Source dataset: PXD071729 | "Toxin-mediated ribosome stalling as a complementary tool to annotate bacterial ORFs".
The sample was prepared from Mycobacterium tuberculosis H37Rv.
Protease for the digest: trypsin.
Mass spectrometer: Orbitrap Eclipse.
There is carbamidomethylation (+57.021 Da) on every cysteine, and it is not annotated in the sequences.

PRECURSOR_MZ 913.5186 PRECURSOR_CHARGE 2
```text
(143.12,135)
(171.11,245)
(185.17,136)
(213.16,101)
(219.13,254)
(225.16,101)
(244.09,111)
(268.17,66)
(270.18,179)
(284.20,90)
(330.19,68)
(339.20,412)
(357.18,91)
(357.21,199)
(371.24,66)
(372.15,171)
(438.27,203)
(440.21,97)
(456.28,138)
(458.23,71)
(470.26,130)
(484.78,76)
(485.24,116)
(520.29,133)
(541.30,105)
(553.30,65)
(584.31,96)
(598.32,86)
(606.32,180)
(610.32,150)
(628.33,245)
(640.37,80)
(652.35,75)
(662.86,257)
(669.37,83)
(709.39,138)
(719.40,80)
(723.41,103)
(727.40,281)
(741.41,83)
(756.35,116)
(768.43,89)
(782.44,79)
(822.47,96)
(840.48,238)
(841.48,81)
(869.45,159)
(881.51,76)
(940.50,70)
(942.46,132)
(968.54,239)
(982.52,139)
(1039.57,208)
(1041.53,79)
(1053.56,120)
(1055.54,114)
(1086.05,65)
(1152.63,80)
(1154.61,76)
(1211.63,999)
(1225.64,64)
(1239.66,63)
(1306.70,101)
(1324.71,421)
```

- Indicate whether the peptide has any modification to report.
  No modifications to list.

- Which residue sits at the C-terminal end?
  Serine (S)

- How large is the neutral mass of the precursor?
  1825.023 Da; that is (m/z − 1.00728) times 2.

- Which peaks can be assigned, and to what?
  a2 = 143.12; b2 = 171.11; internal VI-CO = 185.17; internal VI = 213.16; y2 = 219.13; internal AGD = 244.09; b3 = 270.18; internal IAV = 284.20; b4-H2O = 339.20; internal AGDL = 357.18; b4 = 357.21; internal QAGD = 372.15; b5-H2O = 438.27; b5 = 456.28; b7-H2O = 610.32; b7 = 628.33; b8-H2O = 709.39; b8 = 727.40; b9-H2O = 822.47; b9 = 840.48; b10 = 968.54; b11 = 1039.57; b13 = 1211.63; b14-H2O = 1306.70; b14 = 1324.71

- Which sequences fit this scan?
  VAVSVGDVIQAGDLIAVIS [0.99]

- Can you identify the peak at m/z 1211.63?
  Ion: b13. m/z: 1211.63. Corresponds to the first 13 residues (VAVSVGDVIQAGD), charge 1+.

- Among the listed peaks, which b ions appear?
  b2, b3, b4, b5, b7, b8, b9, b10, b11, b13 and b14.